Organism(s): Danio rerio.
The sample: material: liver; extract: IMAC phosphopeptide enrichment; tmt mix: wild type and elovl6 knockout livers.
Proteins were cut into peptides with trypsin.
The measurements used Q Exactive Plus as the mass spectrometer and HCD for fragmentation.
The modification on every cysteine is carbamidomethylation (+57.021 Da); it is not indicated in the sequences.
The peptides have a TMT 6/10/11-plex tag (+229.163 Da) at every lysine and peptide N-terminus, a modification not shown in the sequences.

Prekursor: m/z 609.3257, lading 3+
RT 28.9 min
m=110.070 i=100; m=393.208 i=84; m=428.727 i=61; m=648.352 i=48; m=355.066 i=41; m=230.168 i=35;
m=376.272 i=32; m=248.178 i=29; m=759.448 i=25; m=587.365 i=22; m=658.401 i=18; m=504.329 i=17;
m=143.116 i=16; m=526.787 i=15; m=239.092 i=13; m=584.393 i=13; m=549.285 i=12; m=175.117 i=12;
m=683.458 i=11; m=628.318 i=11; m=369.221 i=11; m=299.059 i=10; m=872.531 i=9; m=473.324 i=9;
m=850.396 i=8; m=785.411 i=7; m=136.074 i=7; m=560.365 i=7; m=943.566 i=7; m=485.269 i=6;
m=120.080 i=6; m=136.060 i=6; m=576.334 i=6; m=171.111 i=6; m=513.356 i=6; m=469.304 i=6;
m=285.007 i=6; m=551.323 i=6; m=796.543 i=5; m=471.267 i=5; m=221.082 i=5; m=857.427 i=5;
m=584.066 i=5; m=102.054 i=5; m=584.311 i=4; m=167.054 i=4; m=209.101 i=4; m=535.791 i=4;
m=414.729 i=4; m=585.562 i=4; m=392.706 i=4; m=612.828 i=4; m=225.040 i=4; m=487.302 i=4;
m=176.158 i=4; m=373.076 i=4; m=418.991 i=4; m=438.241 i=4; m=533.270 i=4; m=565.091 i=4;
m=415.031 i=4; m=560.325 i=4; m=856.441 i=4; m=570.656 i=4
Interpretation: MSTVHAITAT[+79.9663]QK (0.98)
Mods: phosphorylation on T10
Precursor mass error: -1.2 ppm
Matched intensity: 61%
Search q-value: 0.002
From protein: Glyceraldehyde-3-phosphate dehydrogenase (gapdh, Q5XJ10)
Protein positions: 173-184
Observed mass: 1824.955 Da
Order not shown by the fragments: M1-T3, A9-T10
Annotation:
  376.272 y1
  504.329 y2
  857.427 y5
  549.285 b3
  648.352 b4
  785.411 b5
  393.208 b5(2+)
  856.441 b6
  428.727 b6(2+)
  485.269 b7(2+)
  535.791 b8(2+)
  487.302 y2-NH3
  587.365 y3-H3PO4
  658.401 y4-H3PO4
  759.448 y5-H3PO4
  872.531 y6-H3PO4
  943.566 y7-H3PO4
  526.787 b8-H2O(2+)
  612.828 b10-H3PO4(2+)
  209.101 int(HA)
  110.070 imm(H)
  230.168 whole tag